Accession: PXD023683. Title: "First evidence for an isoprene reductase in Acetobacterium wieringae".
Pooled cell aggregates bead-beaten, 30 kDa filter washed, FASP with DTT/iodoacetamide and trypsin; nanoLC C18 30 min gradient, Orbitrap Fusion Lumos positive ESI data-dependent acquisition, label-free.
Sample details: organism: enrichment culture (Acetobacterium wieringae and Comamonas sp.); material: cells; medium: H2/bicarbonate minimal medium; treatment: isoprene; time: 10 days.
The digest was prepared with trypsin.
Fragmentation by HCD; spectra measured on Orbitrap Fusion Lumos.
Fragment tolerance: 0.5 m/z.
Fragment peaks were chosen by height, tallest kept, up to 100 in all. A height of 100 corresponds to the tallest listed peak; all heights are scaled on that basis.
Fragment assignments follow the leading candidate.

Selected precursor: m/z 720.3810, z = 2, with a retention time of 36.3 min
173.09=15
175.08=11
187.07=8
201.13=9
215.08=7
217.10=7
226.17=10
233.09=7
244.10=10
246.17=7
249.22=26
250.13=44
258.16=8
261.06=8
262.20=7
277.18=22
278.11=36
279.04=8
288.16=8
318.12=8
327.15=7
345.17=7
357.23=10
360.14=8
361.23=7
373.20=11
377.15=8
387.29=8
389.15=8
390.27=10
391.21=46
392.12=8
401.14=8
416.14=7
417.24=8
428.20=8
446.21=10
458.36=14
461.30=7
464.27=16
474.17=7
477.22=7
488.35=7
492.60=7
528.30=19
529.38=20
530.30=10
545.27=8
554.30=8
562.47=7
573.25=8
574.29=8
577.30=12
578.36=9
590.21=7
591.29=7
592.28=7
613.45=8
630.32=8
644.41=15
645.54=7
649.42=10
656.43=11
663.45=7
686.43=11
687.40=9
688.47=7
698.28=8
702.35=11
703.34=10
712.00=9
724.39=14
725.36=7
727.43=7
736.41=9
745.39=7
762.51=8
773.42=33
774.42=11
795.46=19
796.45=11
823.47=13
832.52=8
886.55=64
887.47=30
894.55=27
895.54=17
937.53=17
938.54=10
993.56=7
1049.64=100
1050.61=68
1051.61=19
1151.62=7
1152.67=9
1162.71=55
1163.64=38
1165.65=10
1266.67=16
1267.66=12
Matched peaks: 175.08 -> y1, 387.29 -> y3, 458.36 -> y4, 529.38 -> y5, 644.41 -> y6, 773.42 -> y7, 886.55 -> y8, 1049.64 -> y9, 1162.71 -> y10, 663.45 -> y11++, 278.11 -> b2, 391.21 -> b3, 554.30 -> b4, 261.06 -> b2-NH3, 373.20 -> b3-H2O, 649.42 -> b5-H2O, 250.13 -> a2, 392.12 -> b3 13C, 645.54 -> y6 13C, 774.42 -> y7 13C, 887.47 -> y8 13C, 1050.61 -> y9 13C, 1163.64 -> y10 13C
Possible sequences: {"NYLYIEDAAIVR": "confident"}
Theoretical neutral mass: 1438.7456 Da
Precursor mass error: +1.3 ppm
Share of listed intensity explained: 46%
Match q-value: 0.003
Observed mass: 1438.747 Da
Order not fixed by the main ion series: I10-V11